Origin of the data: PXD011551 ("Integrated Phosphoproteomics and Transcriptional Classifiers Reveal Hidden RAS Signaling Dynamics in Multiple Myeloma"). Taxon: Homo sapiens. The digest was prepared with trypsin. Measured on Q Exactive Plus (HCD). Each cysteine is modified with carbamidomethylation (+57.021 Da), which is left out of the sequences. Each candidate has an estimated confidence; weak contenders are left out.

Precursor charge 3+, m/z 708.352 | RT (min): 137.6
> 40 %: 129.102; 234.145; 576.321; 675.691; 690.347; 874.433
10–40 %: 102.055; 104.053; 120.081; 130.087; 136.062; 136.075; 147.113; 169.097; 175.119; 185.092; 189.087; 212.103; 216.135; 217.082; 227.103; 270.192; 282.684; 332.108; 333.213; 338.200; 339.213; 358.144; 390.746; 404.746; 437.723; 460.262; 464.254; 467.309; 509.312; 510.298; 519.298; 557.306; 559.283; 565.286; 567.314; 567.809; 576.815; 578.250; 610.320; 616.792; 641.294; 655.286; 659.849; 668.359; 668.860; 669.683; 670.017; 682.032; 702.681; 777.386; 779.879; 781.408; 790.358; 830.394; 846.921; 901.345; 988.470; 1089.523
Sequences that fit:
  RLS[Phospho]KPPFQTNPSPEMVSK, confident
Formula: C90H148N25O30PS; Calculated mass: 2122.0282 Da; Matched intensity: 70%; Cleavages seen: 11 of 17; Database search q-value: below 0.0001; Organism: Homo sapiens; Residues whose order the peaks leave open: R1-L2, S3-K4, P5-Q8, P13-E14
Interpreted peaks:
y1 147.113
y2 234.145
y3 333.213
y4 464.254
y6 690.347
y7 777.386
y8 874.433
y8^2 437.723
y9 988.470
y10 1089.523
y14^2 779.879
b2 270.192
b4 565.286
b14^2 830.394
y1-H2O 129.102
y1-NH3 130.087
y2-H2O 216.135
b3-H3PO4 339.213
b4-H3PO4 467.309
b5-H3PO4^2 282.684
b7-H3PO4^2 404.746
b9-H3PO4^2 519.298
b9-H2O^2 559.283
b10-H3PO4^2 576.321
b10-NH3^2 616.792
b12-H3PO4^2 668.359
b14-H3PO4^2 781.408
b15-H3PO4^2 846.921
prec-H3PO4^3 675.691
internal PS 185.092
internal NP 212.103
internal PE 227.103
internal PEM 358.144
internal PSPEMV 641.294
immonium E 102.055
immonium M 104.053
immonium F 120.081
b12-H3PO4^2+i 668.860